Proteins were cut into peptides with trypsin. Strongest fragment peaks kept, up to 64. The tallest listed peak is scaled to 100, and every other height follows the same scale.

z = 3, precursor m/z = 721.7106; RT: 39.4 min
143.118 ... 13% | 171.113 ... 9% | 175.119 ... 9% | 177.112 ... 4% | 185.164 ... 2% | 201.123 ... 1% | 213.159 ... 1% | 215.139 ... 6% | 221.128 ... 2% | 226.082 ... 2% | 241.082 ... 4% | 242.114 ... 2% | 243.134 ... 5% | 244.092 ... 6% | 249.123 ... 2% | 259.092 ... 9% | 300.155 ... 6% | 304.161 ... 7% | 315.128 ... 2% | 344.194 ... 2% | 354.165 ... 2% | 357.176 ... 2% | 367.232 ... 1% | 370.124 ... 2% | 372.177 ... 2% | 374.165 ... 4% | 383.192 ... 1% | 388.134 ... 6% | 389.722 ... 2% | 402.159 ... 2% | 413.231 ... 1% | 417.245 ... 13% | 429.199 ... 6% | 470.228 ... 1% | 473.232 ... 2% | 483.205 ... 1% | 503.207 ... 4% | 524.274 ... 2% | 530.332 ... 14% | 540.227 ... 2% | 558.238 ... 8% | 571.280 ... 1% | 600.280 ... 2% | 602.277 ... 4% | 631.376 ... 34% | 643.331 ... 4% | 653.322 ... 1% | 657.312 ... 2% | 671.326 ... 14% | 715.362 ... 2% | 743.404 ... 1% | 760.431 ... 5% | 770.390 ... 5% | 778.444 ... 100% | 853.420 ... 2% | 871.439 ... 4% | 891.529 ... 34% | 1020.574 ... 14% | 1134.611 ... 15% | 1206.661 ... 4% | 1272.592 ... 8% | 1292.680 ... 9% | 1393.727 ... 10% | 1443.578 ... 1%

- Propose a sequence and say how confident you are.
  GLEEEIVTSANEIFTLLER [99%]

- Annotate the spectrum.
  {"143.118": "a2", "171.113": "b2", "175.119": "y1", "185.164": "int(IV-CO)", "201.123": "int(VT)", "213.159": "int(IV)", "215.139": "int(TL)", "221.128": "int(FT-CO)", "226.082": "int(NE-H2O)", "241.082": "int(EE-H2O)", "243.134": "int(LE)", "244.092": "int(NE)", "249.123": "int(FT)", "259.092": "int(EE)", "300.155": "b3", "304.161": "y2", "315.128": "int(ANE)", "354.165": "int(LEE-H2O)", "357.176": "int(NEI)", "370.124": "int(EEE-H2O)", "372.177": "int(LEE)", "374.165": "int(TSAN)", "388.134": "int(EEE)", "389.722": "y6(2+)", "402.159": "int(SANE)", "417.245": "y3", "429.199": "b4", "530.332": "y4", "540.227": "b5-H2O", "558.238": "b5", "631.376": "y5", "643.331": "a6", "671.326": "b6", "760.431": "y6-H2O", "770.390": "b7", "778.444": "y6", "871.439": "b8", "891.529": "y7", "1020.574": "y8", "1134.611": "y9", "1272.592": "b12", "1292.680": "y11", "1393.727": "y12"}

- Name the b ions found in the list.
  b2, b3, b4, b5, b6, b7, b8 and b12.

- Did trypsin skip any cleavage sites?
  No.

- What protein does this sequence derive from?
  Kinesin-like protein KIN-5C (KIN5C, P82266), residues 198 to 216; number of other genes with the same peptide: 2.

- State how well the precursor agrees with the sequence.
  Referenced to the computed m/z of 721.7108, the error is -0.3 ppm.